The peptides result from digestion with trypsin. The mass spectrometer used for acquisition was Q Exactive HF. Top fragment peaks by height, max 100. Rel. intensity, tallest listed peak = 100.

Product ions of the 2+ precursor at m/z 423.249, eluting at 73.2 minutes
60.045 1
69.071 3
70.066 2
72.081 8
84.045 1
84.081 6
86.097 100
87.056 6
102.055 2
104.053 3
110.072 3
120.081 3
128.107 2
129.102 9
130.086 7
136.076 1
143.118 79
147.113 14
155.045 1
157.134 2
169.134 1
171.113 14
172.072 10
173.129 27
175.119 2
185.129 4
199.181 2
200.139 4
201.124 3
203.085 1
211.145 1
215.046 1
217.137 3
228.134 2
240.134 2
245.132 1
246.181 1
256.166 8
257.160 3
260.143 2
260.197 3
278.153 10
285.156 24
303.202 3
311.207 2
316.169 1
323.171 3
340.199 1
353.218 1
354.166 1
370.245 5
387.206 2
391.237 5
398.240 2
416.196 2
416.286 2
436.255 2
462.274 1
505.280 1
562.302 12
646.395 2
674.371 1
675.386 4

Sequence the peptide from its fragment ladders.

The 2+ precursor ion, m/z 423.249, has neutral mass 844.483 Da.

From the C-terminus, the y series, with water plus one proton (19.018) as its origin:
y1 147.113: +128.095 = K
y2 278.153: +131.040 = M
y3 391.237: +113.084 = L/I
y4 505.280: +114.043 = N
y5 562.302: +57.022 = G
y6 675.386: +113.084 = L/I
Delta (MH+ - last y): 170.10 = perhaps A + V, or G + L/I (order unknown)

What the steps support is [170.10]LGNLMK; they leave the rest open. I and L are not distinguished.

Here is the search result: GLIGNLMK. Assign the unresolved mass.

170.10 = GL (calculated 170.106)
Total: 844.484 Da calculated, 844.483 Da from the precursor.

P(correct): 99%
Ion assignments:
y1: 147.113
y2: 278.153
y3: 391.237
y4: 505.280
y5: 562.302
y6: 675.386
b2: 171.113
y1-H2O: 129.102
y1-NH3: 130.086
y2-H2O: 260.143
a2: 143.118
internal-GN: 172.072
internal-NL-CO: 200.139
internal-LM-CO: 217.137
internal-NL: 228.134
internal-LM: 245.132
internal-IGN: 285.156
internal-LIGN: 398.240
internal-GNLM: 416.196
immonium K-NH3: 84.081
immonium L/I: 86.097
immonium N: 87.056
immonium M: 104.053